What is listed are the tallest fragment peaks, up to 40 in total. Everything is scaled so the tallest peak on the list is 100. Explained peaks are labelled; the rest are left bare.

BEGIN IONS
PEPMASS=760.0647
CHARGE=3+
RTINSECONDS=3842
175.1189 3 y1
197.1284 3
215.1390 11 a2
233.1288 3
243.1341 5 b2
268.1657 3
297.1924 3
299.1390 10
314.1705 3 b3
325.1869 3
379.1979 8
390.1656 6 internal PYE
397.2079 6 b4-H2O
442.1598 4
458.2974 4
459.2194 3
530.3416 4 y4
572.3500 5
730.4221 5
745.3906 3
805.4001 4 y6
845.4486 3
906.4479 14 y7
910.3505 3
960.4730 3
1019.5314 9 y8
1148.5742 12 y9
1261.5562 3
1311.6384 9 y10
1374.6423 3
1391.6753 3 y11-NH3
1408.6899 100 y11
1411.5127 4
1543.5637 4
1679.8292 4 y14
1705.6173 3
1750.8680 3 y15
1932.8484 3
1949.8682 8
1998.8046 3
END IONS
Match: ELATIAGTIPYEITC(cam)DINKR [high, 99%]
PTMs: carbamidomethylation on C15 | Matched intensity: 67% | Cleavages seen: 12 of 19 | Precursor neutral mass: 2277.172 Da | Order not shown by the fragments: E1-L2, T4-I5, G7-I9, C15-D16, I17-K19
Further peaks fit a co-eluting peptide: LKDEYVSC(cam)EHLLLAMSDADDGTGNLLR [z=4] - 572.3500 is y5 | 730.4221 is y7 | 845.4486 is y8 | 960.4730 is y9 | 1261.5562 is b10 | 1374.6423 is b11

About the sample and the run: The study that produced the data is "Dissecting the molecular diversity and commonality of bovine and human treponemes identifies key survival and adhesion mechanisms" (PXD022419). Proteins were digested with trypsin. The mass spectrometer was Q Exactive.